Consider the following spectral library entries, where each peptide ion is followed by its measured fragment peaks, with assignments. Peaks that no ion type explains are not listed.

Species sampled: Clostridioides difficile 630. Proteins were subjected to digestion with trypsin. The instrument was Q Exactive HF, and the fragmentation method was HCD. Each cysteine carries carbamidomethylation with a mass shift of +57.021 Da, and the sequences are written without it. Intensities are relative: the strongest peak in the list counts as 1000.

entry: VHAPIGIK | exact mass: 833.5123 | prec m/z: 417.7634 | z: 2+
#ProductMz	Relative intensity	Ion
110.072	652	imm(H)
129.102	339	y1-H2O+
130.087	413	y1-NH3+
141.102	30	internal AP-CO
147.113	486	y1+
169.098	45	internal AP
181.109	125	internal HA-CO
183.149	84	internal PI-CO
209.104	363	internal HA
209.139	262	a2+
211.144	58	internal PI
237.135	1000	b2+
260.197	78	y2+
268.166	171	internal PIG
282.180	16	internal API
290.161	55	b3-H2O+
308.172	443	b3+
317.219	300	y3+
339.203	211	internal APIG
368.229	973	y7++
381.251	146	internal PIGI
430.306	66	y4+
518.308	18	b5+
527.356	557	y5+
575.329	154	b6+
598.393	912	y6+
660.420	15	a7+
688.412	24	b7+
735.449	65	y7+
//
Estimated confidence: 0.99